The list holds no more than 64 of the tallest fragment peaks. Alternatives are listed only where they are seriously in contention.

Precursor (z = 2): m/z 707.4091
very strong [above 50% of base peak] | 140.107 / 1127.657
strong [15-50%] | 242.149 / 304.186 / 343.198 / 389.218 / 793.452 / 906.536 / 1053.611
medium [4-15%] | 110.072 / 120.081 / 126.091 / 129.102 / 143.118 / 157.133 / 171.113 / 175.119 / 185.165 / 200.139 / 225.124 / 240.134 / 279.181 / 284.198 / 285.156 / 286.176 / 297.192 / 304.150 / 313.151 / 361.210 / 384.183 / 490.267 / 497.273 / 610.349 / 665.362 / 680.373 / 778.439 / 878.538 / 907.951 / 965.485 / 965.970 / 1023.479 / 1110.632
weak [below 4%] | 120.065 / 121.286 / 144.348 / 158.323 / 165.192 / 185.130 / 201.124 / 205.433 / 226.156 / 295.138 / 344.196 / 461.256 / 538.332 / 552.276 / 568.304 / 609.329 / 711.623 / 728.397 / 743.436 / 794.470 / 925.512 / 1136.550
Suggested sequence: KPAPSQALLFGK(prop)T [90%]
PTMs: propionylation on K12; Calculated mass: 1412.8028 Da; Error: +0.6 ppm; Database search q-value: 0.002; Observed mass: 1412.804 Da; Peptide ends: one end was not made by the enzyme; Residues the ladder does not order: K1-P2, P4-Q6
Labelled peaks:
| m/z | ion |
|---|---|
| 120.065 | y1 +T |
| 304.186 | y2 +K(prop) |
| 361.210 | y3 +G |
| 226.156 | b2 +KP |
| 297.192 | b3 +A |
| 609.329 | b6 +PSQ |
| 680.373 | b7 +A |
| 793.452 | b8 +L |
| 906.536 | b9 +L |
| 1053.611 | b10 +F |
| 1110.632 | b11 +G |
| 286.176 | y2-H2O |
| 343.198 | y3-H2O |
| 490.267 | y4-H2O |
| 279.181 | b3-H2O |
| 295.138 | internal-PSQ-H2O |
| 313.151 | internal-PSQ |
| 389.218 | internal-FGK(prop) |
| 497.273 | internal-PSQAL |
| 552.276 | internal-PAPSQA |
| 120.081 | imm F |

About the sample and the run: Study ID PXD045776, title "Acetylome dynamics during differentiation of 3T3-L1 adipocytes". The sample originates from Mus musculus. Recorded for this sample: strain: 3T3-L1; material: differentiating adipocyte cells; extract: acetyl-lysine peptide immunoaffinity enrichment. Digestion: trypsin. Tandem mass spectra were obtained on Q Exactive HF.